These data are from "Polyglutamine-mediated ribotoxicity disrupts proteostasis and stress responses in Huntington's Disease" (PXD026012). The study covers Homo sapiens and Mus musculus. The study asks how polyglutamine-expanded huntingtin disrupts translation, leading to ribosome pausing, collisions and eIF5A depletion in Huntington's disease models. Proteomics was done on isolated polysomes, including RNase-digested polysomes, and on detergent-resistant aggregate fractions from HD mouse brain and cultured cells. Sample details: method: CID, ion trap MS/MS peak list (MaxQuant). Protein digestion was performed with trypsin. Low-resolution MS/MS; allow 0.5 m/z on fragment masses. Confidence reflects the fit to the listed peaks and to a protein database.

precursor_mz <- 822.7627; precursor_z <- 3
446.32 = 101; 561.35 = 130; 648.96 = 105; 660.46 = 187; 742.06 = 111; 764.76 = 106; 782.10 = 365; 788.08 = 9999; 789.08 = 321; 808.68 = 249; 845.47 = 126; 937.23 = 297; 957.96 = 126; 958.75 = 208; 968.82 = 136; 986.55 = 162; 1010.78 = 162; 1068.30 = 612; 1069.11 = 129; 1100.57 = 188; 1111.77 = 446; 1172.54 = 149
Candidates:
1. SRVFDLQFSTDSPRLLASPSSR, 60%
Marked peaks: 788.08 (y21-H2O^3+); 958.75 (b17-H2O^2+)